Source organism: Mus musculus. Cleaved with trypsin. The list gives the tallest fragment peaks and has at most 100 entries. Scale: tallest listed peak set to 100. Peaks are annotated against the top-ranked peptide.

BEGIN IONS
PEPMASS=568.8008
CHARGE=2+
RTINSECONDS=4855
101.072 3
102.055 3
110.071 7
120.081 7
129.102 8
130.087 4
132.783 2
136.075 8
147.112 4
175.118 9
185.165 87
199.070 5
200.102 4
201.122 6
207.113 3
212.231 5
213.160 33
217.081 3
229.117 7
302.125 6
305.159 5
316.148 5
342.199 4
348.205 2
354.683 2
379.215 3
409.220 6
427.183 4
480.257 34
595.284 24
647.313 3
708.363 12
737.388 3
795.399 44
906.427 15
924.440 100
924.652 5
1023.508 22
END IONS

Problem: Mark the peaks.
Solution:
y1 +R 175.12
y3 +SF 409.22
y4 +A 480.26
y5 +D 595.28
y6 +L 708.36
y6++ 354.68
y7 +S 795.40
y8 +E 924.44
y9 +V 1023.51
b2 +IV 213.16
b3 +E 342.20
y2-NH3 305.16
y8-H2O 906.43
a2 185.17
int ES-H2O 199.07
int SL 201.12
int ES 217.08
int VE 229.12
int VES 316.15
immonium E 102.06
immonium F 120.08

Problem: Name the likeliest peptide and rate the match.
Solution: IVESLDASFR (0.99)